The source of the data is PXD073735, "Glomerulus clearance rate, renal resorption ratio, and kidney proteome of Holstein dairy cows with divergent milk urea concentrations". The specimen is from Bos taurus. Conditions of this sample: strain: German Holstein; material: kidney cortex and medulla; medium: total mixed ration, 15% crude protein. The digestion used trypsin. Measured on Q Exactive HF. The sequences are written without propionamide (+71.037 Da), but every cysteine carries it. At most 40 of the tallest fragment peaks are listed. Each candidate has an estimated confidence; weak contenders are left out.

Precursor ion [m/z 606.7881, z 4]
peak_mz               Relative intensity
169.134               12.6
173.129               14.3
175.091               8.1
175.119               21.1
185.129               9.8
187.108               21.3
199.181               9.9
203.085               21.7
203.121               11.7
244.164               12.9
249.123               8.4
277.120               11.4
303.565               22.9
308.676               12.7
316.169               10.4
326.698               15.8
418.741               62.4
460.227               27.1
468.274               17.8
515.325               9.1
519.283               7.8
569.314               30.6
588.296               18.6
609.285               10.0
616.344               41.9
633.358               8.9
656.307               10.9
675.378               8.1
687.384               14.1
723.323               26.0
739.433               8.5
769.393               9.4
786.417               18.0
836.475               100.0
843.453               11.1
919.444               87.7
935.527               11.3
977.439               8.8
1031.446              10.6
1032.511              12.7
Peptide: SVDDYQECYLAMVPSHAVVAR
ID confidence: probable
Also possible: nothing close
PTMs: only the fixed ones
Chemical formula: C105H162N28O34S2
Calculated monoisotopic mass: 2423.1250 Da
Share of listed intensity explained: 36%
Bonds covered: 7 of 20
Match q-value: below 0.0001
Source protein: Serotransferrin (TF, Q29443)
Species: Bos taurus
Observed mass: 2423.123 Da
Residues the ladder does not order: S1-V2, D3-L10, A11-M12, P14-S15, A17-A20
Peaks accounted for:
* 175.119 = y(1)
* 187.108 = b(2)
* 316.169 = internal LAM
* 326.698 = y(6)²⁺
* 418.741 = y(8)²⁺
* 468.274 = y(9)²⁺
* 515.325 = y(5)
* 569.314 = y(11)²⁺
* 836.475 = y(8)
Further peaks fit a co-eluting peptide: LGPNYLQIPVNCPYR, charge 3, m/z 606.65; its peaks: y(4) 609.285, y(5) 723.323, b(7) 786.417, y(7) 919.444